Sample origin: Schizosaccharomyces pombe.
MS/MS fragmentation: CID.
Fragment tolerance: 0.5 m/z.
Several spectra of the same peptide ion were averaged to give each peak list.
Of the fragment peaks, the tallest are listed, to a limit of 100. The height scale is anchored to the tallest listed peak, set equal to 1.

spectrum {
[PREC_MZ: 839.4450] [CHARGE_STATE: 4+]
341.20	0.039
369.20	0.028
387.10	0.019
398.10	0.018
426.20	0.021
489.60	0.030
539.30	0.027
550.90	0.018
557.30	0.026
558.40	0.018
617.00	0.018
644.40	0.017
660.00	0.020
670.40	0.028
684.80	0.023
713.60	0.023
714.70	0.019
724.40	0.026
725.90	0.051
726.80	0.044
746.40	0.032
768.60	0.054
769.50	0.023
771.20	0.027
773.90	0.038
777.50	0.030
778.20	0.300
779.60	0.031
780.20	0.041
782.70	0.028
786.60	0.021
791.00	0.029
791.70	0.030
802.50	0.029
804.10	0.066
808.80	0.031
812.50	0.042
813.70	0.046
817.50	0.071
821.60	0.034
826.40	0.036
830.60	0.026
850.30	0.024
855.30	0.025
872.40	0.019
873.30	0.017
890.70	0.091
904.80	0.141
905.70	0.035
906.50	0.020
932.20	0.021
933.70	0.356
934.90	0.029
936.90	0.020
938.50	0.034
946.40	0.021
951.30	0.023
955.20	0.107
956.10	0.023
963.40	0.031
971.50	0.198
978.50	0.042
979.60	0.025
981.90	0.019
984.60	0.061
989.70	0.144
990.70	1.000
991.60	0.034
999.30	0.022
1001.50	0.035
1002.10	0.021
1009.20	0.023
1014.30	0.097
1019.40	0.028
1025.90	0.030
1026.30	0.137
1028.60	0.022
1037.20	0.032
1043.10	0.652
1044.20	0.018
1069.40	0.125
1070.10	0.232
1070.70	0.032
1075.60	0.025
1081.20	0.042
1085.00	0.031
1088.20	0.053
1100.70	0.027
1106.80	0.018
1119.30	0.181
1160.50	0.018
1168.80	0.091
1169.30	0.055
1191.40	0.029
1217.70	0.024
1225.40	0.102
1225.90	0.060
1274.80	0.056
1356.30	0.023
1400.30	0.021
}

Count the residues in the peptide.
31 residues long.

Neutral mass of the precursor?
The neutral mass is 3353.751 Da, from (m/z − 1.00728) × 4.

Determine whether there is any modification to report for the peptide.
Nope.

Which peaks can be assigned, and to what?
990.70  y(17)^2
1043.10  y(29)^3
933.70  y(25)^3
971.50  y(26)^3
1119.30  y(20)^2
904.80  y(24)^3
1026.30  y(18)^2
1069.40  y(19)^2
955.20  y(16)^2
1225.40  y(22)^2
1014.30  y(28)^3
1168.80  y(21)^2
890.70  y(15)^2
1274.80  y(23)^2
768.60  y(6)
978.50  y(8)
1019.40  b(10)
369.20  b(4)-H2O
539.30  b(6)-H2O
557.30  b(6)
979.60  y(8) isotope
1217.70  b(12)
769.50  y(6) isotope
1356.30  y(24)^2
426.20  b(5)-H2O

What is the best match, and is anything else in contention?
LDSAGLSYVIVVSAAEAQEDETKPLPLVHFR (confidence 99%)

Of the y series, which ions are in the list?
y6, y8, y15, y16, y17, y18, y19, y20, y21, y22, y23, y24, y25, y26, y28 and y29.

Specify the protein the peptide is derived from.
Ribosome production factor 2 homolog (SPAC926.08c, Q9UUG1), residues 172 to 202.

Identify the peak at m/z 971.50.
It is y(26)^3 at m/z 971.50: the last 26 residues (LSYVIVVSAAEAQEDETKPLPLVHFR), charge 3+.